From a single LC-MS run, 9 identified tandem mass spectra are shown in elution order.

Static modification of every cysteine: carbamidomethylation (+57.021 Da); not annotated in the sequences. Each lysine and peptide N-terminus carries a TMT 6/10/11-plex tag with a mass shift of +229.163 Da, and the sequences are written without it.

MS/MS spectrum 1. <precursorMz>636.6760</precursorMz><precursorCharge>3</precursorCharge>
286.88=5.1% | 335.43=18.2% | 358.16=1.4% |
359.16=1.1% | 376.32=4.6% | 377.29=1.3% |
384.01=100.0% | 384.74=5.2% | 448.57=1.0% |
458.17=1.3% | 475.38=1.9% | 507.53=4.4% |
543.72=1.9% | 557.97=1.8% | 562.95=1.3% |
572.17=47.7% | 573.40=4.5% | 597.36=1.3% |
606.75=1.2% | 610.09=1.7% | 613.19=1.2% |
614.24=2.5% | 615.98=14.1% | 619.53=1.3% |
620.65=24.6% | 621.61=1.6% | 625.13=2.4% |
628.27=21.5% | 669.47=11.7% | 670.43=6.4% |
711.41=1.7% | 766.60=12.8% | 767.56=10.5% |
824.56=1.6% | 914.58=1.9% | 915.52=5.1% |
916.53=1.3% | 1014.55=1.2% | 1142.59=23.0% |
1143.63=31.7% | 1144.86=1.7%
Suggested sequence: HTSAEEEEPPPVK - secure
Ions assigned: 376.32 is y(1), 286.88 is y(3) 2+, 669.47 is y(4), 335.43 is y(4) 2+, 766.60 is y(5), 384.01 is y(5) 2+, 507.53 is b(7) 2+, 1142.59 is b(8), 572.17 is b(8) 2+, 620.65 is b(9) 2+, 377.29 is y(1) isotope, 670.43 is y(4) isotope

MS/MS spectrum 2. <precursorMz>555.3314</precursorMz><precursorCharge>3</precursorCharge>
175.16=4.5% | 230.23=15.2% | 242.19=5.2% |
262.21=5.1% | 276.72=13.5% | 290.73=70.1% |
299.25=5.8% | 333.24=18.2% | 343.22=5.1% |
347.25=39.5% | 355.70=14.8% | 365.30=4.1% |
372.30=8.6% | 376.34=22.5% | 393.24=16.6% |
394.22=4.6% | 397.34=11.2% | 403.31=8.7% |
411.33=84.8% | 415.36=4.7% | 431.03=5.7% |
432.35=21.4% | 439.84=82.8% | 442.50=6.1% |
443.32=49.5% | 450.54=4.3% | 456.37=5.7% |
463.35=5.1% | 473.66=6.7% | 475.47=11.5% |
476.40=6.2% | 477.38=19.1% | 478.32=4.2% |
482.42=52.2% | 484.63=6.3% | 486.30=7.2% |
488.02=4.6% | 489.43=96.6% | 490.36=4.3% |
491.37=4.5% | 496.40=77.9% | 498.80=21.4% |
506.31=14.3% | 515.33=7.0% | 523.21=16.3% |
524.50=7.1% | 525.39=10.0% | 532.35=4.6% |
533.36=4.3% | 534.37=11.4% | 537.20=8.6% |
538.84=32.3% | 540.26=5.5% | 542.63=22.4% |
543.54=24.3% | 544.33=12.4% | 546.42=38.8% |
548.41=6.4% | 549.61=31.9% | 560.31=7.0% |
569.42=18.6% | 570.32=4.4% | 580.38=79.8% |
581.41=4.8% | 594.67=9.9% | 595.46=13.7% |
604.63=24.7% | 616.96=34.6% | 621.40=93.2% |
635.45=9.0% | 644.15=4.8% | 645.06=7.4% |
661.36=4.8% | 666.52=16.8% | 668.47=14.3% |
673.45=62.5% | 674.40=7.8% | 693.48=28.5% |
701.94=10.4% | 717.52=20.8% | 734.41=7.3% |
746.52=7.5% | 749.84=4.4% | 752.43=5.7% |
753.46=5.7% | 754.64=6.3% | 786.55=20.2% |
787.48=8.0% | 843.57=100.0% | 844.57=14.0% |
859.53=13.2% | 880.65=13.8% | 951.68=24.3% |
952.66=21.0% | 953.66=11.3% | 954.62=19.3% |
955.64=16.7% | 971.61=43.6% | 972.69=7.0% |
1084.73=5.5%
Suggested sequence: AAAHLQGLIQVASR - secure
Ions assigned: 175.16 is y(1), 262.21 is y(2), 333.24 is y(3), 432.35 is y(4), 560.31 is y(5), 673.45 is y(6), 786.55 is y(7), 843.57 is y(8), 971.61 is y(9), 486.30 is y(9) 2+, 1084.73 is y(10), 372.30 is b(2), 443.32 is b(3), 580.38 is b(4), 290.73 is b(4) 2+, 693.48 is b(5), 347.25 is b(5) 2+, 411.33 is b(6) 2+, 439.84 is b(7) 2+, 496.40 is b(8) 2+, 616.96 is b(10) 2+, 666.52 is b(11) 2+, 701.94 is b(12) 2+, 954.62 is y(9)-NH3, 477.38 is y(9)-H2O 2+, 549.61 is parent-H2O 3+, 581.41 is b(4) isotope, 674.40 is y(6) isotope, 787.48 is y(7) isotope, 844.57 is y(8) isotope, 972.69 is y(9) isotope

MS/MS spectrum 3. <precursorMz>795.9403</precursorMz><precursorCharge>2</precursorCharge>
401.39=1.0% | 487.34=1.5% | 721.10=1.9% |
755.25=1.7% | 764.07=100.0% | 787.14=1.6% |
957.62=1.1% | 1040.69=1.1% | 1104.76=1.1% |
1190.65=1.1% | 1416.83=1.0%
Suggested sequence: QEM(+15.99)GGIVTELIR - probable
Ions assigned: 401.39 is y(3), 957.62 is y(9), 487.34 is b(2), 1190.65 is b(9), 1416.83 is b(11)

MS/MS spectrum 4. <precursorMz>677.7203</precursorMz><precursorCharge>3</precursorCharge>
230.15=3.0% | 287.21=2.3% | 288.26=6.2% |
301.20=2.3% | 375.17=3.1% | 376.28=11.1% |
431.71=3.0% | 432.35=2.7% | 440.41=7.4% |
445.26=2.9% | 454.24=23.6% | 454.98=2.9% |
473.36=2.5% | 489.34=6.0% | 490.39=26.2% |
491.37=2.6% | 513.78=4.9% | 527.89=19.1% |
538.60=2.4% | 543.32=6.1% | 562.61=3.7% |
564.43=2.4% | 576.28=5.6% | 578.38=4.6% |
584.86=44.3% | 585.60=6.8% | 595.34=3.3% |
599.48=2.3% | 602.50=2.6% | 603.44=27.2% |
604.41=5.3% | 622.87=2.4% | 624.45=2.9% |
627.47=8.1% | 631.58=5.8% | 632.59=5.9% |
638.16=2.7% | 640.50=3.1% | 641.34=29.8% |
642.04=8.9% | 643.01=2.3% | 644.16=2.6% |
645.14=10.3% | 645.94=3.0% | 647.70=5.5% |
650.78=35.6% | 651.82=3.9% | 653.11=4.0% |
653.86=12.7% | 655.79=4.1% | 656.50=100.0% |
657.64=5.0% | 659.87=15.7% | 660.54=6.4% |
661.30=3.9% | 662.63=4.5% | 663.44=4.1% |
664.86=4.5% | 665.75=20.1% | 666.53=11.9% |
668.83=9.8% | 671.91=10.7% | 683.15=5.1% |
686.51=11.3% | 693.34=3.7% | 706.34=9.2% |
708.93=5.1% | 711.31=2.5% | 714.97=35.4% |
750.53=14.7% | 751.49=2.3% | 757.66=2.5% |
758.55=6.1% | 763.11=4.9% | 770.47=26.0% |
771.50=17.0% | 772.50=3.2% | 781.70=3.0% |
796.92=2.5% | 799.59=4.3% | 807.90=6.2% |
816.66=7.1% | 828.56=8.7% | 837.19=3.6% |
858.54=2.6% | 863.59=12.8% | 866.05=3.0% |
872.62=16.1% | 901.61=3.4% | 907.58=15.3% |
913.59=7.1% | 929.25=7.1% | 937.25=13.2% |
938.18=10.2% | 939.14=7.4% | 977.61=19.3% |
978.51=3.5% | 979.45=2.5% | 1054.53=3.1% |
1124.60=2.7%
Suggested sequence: EALINHFNLM(+15.99)INK - secure
Ions assigned: 376.28 is y(1), 490.39 is y(2), 603.44 is y(3), 750.53 is y(4), 863.59 is y(5), 977.61 is y(6), 489.34 is y(6) 2+, 1124.60 is y(7), 543.32 is b(3), 656.50 is b(4), 770.47 is b(5), 907.58 is b(6), 454.24 is b(6) 2+, 527.89 is b(7) 2+, 584.86 is b(8) 2+, 641.34 is b(9) 2+, 714.97 is b(10) 2+, 828.56 is b(12) 2+, 473.36 is y(2)-NH3, 671.91 is parent-H2O 3+, 491.37 is y(2) isotope, 604.41 is y(3) isotope, 657.64 is b(4) isotope, 751.49 is y(4) isotope, 978.51 is y(6) isotope

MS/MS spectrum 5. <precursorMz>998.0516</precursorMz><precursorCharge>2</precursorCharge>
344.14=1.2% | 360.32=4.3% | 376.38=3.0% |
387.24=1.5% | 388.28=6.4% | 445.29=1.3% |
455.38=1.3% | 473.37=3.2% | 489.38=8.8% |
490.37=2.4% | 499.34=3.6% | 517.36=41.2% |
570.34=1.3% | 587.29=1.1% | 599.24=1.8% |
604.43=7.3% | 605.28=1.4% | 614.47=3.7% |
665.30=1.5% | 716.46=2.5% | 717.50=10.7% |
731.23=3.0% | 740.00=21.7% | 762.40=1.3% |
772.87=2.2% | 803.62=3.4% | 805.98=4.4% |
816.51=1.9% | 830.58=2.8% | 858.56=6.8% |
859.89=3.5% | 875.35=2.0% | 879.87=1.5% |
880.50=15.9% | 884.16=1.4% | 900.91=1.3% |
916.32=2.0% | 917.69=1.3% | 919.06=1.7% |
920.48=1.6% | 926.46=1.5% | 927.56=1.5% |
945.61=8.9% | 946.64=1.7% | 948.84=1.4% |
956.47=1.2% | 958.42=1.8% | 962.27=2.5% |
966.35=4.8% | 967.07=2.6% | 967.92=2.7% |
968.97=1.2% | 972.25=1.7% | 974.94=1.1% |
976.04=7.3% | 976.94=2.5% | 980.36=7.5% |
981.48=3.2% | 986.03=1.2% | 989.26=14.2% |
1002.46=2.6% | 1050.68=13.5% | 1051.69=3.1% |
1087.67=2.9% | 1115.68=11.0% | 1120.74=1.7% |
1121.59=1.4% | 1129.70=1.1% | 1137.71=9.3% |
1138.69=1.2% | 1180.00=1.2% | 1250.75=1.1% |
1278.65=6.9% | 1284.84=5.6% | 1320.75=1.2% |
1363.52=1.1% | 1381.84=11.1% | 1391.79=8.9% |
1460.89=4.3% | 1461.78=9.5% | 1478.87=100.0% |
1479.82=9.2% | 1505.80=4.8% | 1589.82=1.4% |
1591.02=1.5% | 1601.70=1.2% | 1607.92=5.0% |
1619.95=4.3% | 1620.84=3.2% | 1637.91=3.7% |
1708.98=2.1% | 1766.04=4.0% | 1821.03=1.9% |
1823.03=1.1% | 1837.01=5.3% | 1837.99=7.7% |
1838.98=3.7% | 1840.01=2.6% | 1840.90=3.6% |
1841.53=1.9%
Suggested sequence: GTEPPFSGIYLNNK - secure
Ions assigned: 376.38 is y(1), 490.37 is y(2), 604.43 is y(3), 717.50 is y(4), 880.50 is y(5), 1050.68 is y(7), 1137.71 is y(8), 1284.84 is y(9), 1381.84 is y(10), 1478.87 is y(11), 740.00 is y(11) 2+, 1607.92 is y(12), 1708.98 is y(13), 388.28 is b(2), 517.36 is b(3), 614.47 is b(4), 858.56 is b(6), 945.61 is b(7), 1002.46 is b(8), 1115.68 is b(9), 1278.65 is b(10), 1391.79 is b(11), 1505.80 is b(12), 1619.95 is b(13), 473.37 is y(2)-NH3, 1460.89 is y(11)-H2O, 1461.78 is y(11)-NH3, 499.34 is b(3)-H2O, 360.32 is a(2), 489.38 is a(3), 830.58 is a(6), 1087.67 is a(9), 989.26 is parent-H2O 2+, 605.28 is y(3) isotope, 946.64 is b(7) isotope, 1051.69 is y(7) isotope, 1138.69 is y(8) isotope, 1479.82 is y(11) isotope, 1620.84 is b(13) isotope

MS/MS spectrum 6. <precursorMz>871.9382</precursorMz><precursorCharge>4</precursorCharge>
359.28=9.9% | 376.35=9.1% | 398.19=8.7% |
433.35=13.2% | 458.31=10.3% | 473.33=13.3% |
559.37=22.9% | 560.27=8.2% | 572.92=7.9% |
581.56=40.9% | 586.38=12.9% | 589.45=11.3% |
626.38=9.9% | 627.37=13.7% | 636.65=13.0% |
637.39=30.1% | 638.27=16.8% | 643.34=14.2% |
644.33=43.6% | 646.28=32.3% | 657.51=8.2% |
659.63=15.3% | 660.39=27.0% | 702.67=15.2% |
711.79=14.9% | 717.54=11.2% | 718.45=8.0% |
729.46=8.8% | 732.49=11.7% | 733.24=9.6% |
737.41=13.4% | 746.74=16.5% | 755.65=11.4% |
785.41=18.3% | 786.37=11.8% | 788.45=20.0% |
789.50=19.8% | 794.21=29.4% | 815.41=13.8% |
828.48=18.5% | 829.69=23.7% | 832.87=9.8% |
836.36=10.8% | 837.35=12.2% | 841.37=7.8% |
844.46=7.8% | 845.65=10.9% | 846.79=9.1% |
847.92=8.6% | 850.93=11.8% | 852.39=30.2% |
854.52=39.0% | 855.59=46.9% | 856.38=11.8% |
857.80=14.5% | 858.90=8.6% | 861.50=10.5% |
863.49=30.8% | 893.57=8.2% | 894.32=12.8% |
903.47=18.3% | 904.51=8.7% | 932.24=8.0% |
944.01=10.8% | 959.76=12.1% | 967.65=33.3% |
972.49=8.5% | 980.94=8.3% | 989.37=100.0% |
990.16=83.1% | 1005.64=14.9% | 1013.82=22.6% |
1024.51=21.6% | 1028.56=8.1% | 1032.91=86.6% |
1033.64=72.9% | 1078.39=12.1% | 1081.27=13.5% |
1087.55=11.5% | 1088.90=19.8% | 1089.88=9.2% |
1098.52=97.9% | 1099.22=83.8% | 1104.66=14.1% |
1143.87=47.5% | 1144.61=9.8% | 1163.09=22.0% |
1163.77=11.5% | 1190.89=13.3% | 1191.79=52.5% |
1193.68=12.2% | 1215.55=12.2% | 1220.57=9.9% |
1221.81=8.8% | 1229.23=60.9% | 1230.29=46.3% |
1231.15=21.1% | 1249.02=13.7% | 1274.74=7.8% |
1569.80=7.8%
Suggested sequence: EVTTGADSNGEMSPAELLHFQQQQALQVAR - secure
Ions assigned: 473.33 is y(4), 586.38 is y(5), 657.51 is y(6), 785.41 is y(7), 989.37 is y(17) 2+, 1032.91 is y(18) 2+, 1098.52 is y(19) 2+, 1163.09 is y(20) 2+, 359.28 is b(1), 458.31 is b(2), 559.37 is b(3), 660.39 is b(4), 717.54 is b(5), 788.45 is b(6), 1104.66 is b(9), 972.49 is b(8)-H2O, 1087.55 is b(9)-NH3, 1144.61 is b(10)-NH3, 903.47 is b(7) or b(16) 2+, 560.27 is b(3) isotope, 786.37 is y(7) isotope

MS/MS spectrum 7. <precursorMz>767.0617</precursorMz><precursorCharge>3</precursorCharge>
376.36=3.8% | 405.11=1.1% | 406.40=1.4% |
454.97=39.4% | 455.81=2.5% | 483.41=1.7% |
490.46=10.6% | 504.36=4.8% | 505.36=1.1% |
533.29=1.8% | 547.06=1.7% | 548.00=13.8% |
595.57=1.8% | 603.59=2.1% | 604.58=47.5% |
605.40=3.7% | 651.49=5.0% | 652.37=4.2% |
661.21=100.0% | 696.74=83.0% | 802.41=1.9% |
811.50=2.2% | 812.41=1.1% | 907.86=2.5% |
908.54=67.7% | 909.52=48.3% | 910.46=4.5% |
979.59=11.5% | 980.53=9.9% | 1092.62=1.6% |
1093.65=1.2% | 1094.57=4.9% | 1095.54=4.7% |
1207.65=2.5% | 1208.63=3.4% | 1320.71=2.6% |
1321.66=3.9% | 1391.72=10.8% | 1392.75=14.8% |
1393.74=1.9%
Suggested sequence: EEAGDAYELLAPCFQK - secure
Ions assigned: 376.36 is y(1), 504.36 is y(2), 651.49 is y(3), 811.50 is y(4), 908.54 is y(5), 454.97 is y(5) 2+, 979.59 is y(6), 490.46 is y(6) 2+, 603.59 is y(8) 2+, 802.41 is b(6), 1094.57 is b(8), 548.00 is b(8) 2+, 1207.65 is b(9), 604.58 is b(9) 2+, 1320.71 is b(10), 661.21 is b(10) 2+, 1391.72 is b(11), 696.74 is b(11) 2+, 505.36 is y(2) isotope, 812.41 is y(4) isotope, 909.52 is y(5) isotope

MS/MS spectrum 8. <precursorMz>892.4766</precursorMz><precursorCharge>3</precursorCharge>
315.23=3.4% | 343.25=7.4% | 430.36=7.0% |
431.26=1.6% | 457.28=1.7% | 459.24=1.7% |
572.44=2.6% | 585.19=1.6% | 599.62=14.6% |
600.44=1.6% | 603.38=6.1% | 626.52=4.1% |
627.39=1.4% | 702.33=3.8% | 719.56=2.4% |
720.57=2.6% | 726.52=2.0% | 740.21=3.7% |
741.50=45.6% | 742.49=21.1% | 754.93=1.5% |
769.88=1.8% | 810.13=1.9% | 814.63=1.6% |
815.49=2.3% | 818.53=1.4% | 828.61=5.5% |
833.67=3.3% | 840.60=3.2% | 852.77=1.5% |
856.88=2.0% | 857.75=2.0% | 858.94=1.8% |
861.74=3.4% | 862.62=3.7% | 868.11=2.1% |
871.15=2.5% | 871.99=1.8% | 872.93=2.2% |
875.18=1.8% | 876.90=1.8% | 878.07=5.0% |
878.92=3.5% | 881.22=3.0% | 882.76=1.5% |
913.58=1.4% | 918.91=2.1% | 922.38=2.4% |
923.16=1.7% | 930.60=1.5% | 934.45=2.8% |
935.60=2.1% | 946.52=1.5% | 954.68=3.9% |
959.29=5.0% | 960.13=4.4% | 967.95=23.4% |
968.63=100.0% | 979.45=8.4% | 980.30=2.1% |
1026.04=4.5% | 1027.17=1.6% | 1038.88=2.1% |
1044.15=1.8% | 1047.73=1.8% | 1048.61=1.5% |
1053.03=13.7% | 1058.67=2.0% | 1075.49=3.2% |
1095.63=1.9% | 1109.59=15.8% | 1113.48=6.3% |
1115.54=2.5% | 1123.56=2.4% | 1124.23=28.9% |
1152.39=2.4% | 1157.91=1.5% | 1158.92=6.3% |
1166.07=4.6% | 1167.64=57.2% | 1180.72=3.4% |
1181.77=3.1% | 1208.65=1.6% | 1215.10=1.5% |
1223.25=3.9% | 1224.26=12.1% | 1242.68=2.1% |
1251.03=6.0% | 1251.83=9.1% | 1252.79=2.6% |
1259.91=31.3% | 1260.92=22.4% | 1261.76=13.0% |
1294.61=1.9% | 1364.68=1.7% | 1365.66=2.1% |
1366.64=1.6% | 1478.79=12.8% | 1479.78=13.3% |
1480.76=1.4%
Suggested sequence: ISPVDVNSRPSSCLTNFLLNGR - secure
Ions assigned: 572.44 is y(5), 719.56 is y(6), 833.67 is y(7), 934.45 is y(8), 1478.79 is y(13), 740.21 is y(13) 2+, 861.74 is y(15) 2+, 967.95 is y(17) 2+, 1123.56 is y(20) 2+, 343.25 is b(1), 430.36 is b(2), 626.52 is b(4), 741.50 is b(5), 840.60 is b(6), 954.68 is b(7), 599.62 is b(9) 2+, 979.45 is b(16) 2+, 1053.03 is b(17) 2+, 1180.72 is b(9)-NH3, 315.23 is a(1), 431.26 is b(2) isotope, 627.39 is b(4) isotope, 742.49 is b(5) isotope, 935.60 is y(8) isotope, 1181.77 is b(9)-NH3 isotope, 1479.78 is y(13) isotope

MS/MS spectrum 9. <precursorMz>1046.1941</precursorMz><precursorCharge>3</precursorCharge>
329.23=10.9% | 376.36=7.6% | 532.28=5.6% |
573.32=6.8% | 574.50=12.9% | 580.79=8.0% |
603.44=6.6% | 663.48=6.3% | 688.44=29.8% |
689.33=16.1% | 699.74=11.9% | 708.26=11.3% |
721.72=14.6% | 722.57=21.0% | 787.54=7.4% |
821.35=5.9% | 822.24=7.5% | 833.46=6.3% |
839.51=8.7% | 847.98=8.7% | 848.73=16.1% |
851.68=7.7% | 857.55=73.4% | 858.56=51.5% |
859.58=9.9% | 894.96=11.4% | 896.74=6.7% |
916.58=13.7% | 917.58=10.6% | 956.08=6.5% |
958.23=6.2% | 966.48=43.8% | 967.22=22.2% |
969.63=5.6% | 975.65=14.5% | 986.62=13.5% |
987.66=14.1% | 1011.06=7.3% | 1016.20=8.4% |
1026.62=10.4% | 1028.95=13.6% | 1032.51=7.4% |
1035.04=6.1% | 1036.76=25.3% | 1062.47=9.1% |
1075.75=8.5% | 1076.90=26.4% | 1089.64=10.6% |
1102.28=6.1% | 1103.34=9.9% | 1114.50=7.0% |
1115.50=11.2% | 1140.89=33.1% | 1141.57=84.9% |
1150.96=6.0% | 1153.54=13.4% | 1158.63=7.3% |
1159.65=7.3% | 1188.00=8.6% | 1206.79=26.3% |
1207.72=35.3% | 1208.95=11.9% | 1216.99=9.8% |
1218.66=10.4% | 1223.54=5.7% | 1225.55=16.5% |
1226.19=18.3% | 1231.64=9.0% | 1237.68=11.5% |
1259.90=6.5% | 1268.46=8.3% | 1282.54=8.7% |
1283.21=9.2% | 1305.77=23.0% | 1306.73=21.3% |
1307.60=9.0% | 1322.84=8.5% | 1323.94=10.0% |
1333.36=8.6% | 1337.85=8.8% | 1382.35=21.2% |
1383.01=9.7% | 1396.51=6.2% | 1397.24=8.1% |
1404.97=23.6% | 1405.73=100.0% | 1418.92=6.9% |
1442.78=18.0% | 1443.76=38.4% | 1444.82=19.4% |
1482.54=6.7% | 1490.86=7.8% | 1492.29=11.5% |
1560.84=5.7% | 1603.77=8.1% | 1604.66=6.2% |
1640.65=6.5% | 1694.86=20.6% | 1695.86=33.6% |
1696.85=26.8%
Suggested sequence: VPFDVEQNFHPEFDGYEPGEVVK - secure
Ions assigned: 376.36 is y(1), 574.50 is y(3), 857.55 is y(6), 986.62 is y(7), 1206.79 is y(9), 1694.86 is y(13), 847.98 is y(13) 2+, 1225.55 is y(19) 2+, 1404.97 is y(22) 2+, 329.23 is b(1), 573.32 is b(3), 688.44 is b(4), 787.54 is b(5), 1158.63 is b(8), 1305.77 is b(9), 1442.78 is b(10), 1140.89 is b(17) 2+, 969.63 is y(7)-NH3, 1102.28 is y(17)-H2O 2+, 1026.62 is b(7)-H2O, 1141.57 is b(8)-NH3, 1322.84 is b(21)-H2O 2+, 916.58 is b(6) or y(14) 2+, 1282.54 is y(20) 2+ or b(20) 2+, 689.33 is b(4) isotope, 858.56 is y(6) isotope, 1306.73 is b(9) isotope

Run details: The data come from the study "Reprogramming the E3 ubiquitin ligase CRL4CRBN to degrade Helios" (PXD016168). The sample originates from Homo sapiens. Urea lysis, reduction/alkylation, methanol/chloroform precipitation, LysC/trypsin digestion, TMT 11-plex labelling, high-pH reversed-phase fractionation into 24 pooled fractions; nanoLC 190 min gradient on Orbitrap Fusion Lumos. Conditions of this sample: run type: fraction series; strain: Jurkat; material: cells; health: T-cell acute lymphoblastic leukemia cell line; time: 4 hours; tmt channels: vehicle (DMSO) x3, ALV1 1 µM, ALV2 1 µM; fraction: 23. Peptides were generated by digestion with trypsin. Spectra were acquired by CID fragmentation; the instrument was Orbitrap Fusion Lumos. Fragment m/z values are accurate only to about 0.5.